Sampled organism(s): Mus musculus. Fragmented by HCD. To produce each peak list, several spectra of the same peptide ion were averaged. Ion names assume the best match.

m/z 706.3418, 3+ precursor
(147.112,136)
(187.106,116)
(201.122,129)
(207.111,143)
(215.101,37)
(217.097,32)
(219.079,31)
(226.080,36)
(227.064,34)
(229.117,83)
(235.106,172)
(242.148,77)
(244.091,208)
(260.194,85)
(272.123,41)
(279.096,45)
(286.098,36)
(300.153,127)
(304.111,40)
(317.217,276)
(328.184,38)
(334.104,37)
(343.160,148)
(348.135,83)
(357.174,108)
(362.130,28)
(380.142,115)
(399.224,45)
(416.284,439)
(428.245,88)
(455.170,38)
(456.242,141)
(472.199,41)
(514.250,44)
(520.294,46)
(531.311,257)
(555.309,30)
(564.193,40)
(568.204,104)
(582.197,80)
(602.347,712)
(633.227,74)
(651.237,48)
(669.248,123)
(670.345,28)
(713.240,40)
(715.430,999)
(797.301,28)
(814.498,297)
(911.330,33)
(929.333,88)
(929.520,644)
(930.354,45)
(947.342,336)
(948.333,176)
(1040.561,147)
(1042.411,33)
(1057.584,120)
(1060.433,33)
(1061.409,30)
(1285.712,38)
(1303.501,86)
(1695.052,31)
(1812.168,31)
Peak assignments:
mz,ion
147.112,y1
260.194,y2
317.217,y3
416.284,y4
531.311,y5
602.347,y6
715.430,y7
814.498,y8
929.520,y9
1057.584,y10
235.106,b2
568.204,b5
669.248,b6
947.342,b8
1060.433,b9
1303.501,b11
1040.561,y10-NH3
520.294,y10-H2O 2+
217.097,b2-H2O
348.135,b3-H2O
651.237,b6-H2O
929.333,b8-H2O
1042.411,b9-H2O
207.111,a2
187.106,internal DV-CO
201.122,internal DL-CO
215.101,internal DV
219.079,internal SM
229.117,internal DL
242.148,internal LQ
244.091,internal QD
272.123,internal DVG
279.096,internal YD
286.098,internal SDT-H2O
300.153,internal LAD
304.111,internal SDT
328.184,internal DVL
334.104,internal MSD
343.160,internal QDV
357.174,internal DLQ
362.130,internal DTY-H2O
380.142,internal DTY
399.224,internal DVLA
456.242,internal LQDV
472.199,internal DLQD
948.333,b8 isotope
Peptide call: FSMSDTYDLQDVLADVGIK
Assignment confidence: near certain
Elemental formula: C93H145N21O33S
Monoisotopic mass: 2116.0034 Da
Matched intensity: 90%
Bond coverage: 14 of 18
From protein: Corticosteroid-binding globulin (Serpina6, Q06770)
Location: 297-315